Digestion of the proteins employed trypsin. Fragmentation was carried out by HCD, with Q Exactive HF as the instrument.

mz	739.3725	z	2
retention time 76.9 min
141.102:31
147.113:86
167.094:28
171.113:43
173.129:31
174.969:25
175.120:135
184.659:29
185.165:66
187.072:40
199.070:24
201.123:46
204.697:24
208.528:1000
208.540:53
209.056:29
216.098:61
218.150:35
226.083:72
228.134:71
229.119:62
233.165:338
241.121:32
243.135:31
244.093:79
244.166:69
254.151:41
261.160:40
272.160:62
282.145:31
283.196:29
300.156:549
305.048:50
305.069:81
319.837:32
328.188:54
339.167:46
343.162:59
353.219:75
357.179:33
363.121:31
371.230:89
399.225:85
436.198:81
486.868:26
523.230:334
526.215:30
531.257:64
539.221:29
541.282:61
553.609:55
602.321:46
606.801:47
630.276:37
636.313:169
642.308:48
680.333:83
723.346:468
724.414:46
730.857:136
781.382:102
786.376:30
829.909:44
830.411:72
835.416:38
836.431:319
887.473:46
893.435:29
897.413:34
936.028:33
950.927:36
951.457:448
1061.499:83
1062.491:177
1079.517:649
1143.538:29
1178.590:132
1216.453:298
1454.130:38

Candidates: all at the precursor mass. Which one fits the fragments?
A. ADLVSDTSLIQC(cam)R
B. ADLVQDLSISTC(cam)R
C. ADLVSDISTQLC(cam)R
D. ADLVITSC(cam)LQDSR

Answer: B
Matched b and y ion counts: 6 for A, 13 for B, 6 for C and 6 for D.

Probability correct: 99%
Annotation:
175.12: y1
436.20: y3
523.23: y4
636.31: y5
723.35: y6
836.43: y7
951.46: y8
1079.52: y9
1178.59: y10
187.07: b2
300.16: b3
399.23: b4
642.31: b6
1061.50: y9-18
1062.49: y9-17
531.26: y9-18(2+)
282.15: b3-18
272.16: a3
371.23: a4
730.86: precursor-17(2+)
173.13: LS-28 internal
201.12: LS internal
216.10: QD-28 internal
228.13: VQ internal
229.12: DL internal
244.09: QD internal
328.19: DLV internal
343.16: VQD internal
357.18: QDL internal